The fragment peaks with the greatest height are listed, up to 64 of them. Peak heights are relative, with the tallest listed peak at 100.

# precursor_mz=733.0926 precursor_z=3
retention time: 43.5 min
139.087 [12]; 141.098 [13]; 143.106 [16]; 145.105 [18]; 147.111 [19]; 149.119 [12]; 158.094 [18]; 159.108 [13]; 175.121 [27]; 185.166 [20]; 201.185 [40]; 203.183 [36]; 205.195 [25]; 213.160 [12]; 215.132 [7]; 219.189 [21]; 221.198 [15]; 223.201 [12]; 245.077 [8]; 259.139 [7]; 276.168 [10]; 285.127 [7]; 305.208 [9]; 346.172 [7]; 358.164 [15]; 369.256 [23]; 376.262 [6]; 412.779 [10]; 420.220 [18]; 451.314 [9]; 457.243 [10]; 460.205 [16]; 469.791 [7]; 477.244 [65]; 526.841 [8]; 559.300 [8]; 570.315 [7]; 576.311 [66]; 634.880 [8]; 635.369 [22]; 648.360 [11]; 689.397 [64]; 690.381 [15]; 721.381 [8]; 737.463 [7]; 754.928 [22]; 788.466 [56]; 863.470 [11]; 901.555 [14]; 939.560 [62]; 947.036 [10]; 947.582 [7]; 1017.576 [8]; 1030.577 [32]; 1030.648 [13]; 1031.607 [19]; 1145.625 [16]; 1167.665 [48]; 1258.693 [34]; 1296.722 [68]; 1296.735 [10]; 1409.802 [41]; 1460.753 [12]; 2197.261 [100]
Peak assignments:
y1+ +R 175.121
y2+ +T 276.168
y4+ +GS 420.220
y5+ +G 477.244
y6+ +V 576.311
y7+ +L 689.397
y8+ +V 788.466
y9+ +I 901.555
y10+ +E 1030.577
y11+ +D 1145.625
y12+ +I 1258.693
y14+ +SD 1460.753
b1++ +(+304.21)-K(+304.21) 369.256
b2++ +S 412.779
b3+ +D 939.560
b4++ +I 526.841
b5+ +D 1167.665
b6+ +E 1296.722
b7+ +I 1409.802
b8++ +V 754.928
y1-NH3+ 158.094
y2-NH3+ 259.139
y3-NH3+ 346.172
prec+ 2197.261
IV-CO internal 185.166
IV internal 213.160
DE internal 245.077
IDE internal 358.164
Call: (+304.21)-K(+304.21)SDIDEIVLVGGSTR (0.99)
Modified residues: an iTRAQ 8-plex tag on the N-terminus and an iTRAQ 8-plex tag on K1
Formula: C81[13C]14H165N25[15N]2O31
Monoisotopic mass: 2196.2575 Da
Precursor error: -0.7 ppm
Explained intensity: 65%
Bond coverage: 13 of 14
Protein match: Endoplasmic reticulum chaperone BiP (HSPA5, P11021)
Protein positions: 353-367

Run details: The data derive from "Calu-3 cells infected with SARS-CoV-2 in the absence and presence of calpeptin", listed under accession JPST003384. The material is from Homo sapiens. The sample: strain: Calu-3; material: cells. Digest: trypsin. Mass spectrometer: TripleTOF 5600.